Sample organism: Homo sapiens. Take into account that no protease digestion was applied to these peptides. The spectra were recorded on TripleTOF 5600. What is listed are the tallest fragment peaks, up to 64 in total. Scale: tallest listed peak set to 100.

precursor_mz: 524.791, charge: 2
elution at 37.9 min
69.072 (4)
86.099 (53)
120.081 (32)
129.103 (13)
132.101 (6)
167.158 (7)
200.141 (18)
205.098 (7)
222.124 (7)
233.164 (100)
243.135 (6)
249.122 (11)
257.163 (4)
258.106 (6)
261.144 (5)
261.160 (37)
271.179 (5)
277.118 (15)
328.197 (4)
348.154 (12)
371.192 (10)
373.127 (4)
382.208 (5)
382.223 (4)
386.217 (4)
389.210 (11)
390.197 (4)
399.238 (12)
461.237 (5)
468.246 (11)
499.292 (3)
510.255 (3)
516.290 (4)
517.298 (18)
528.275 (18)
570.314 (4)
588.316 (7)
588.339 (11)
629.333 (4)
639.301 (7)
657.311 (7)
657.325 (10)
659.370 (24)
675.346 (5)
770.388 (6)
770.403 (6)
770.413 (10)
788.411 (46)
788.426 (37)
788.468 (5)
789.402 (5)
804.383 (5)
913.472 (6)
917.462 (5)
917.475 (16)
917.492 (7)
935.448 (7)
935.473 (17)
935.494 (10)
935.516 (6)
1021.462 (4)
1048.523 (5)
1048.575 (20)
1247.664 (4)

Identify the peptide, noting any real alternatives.
IFEAAKQEL
Certainty: 99%

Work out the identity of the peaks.
a2 (233.164), Imm-L/I (86.099), y7 (788.411), b7 (788.426), b2 (261.160), Imm-F (120.081), y6 (659.370), y4 (517.298), int. AK (200.141), y8 (935.473), b8 (917.475), int. FE (277.118), int. FEA (348.154), y5 (588.339), y3 (389.210), y8^2+ (468.246), int. FE-CO (249.122), b7-H2O (770.413), y3-H2O (371.192), y7-H2O (770.403), y2-H2O (243.135), y1 (132.101), int. QE (258.106), b4 (461.237), y2 (261.144), int. AKQ (328.197), y5-H2O (570.314), b3 (390.197), y4-H2O (499.292)

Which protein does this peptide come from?
Patatin-like phospholipase domain-containing protein 6 (PNPLA6, Q8IY17), residues 504 to 512.

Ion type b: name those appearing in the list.
b2, b3, b4, b7 and b8.

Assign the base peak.
The ion a2 gives the peak at m/z 233.164; it corresponds to the first 2 residues (IF), charge 1+, minus CO.

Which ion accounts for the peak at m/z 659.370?
For m/z 659.370, the assignment is y6: the last 6 residues (AAKQEL), charge 1+.